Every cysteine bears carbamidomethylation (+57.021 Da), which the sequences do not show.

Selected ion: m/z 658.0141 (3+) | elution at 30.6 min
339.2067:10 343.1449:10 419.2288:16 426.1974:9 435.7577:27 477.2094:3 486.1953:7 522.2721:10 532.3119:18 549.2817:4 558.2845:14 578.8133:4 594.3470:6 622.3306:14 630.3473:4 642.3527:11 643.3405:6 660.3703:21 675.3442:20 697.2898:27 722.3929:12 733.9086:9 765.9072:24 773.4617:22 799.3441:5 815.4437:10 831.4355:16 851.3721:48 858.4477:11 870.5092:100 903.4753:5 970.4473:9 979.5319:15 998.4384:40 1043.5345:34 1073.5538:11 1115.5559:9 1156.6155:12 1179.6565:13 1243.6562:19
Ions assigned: y10++ (522.2721), y11++ (578.8133), y12++ (622.3306), y14++ (722.3929), y15-CH4SO++ (733.9086), y15++ (765.9072), y16++ (815.4437), y8 (858.4477), y10-CH4SO (979.5319), y10 (1043.5345), y11 (1156.6155), y12-CH4SO (1179.6565), y12 (1243.6562)
Putative peptide: AAAEVSSLSLGQSLHGM(+15.99)AVK
Reliability: probable
Mods: oxidation on M17 | Formula: C83H142N24O29S | Error: +5.5 ppm | Bond coverage: 7 of 19 | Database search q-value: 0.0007 | Precursor neutral mass: 1971.020 Da

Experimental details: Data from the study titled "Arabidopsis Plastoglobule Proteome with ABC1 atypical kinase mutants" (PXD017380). Derived from Arabidopsis thaliana. The protease here was trypsin. Analysis was carried out on Q Exactive.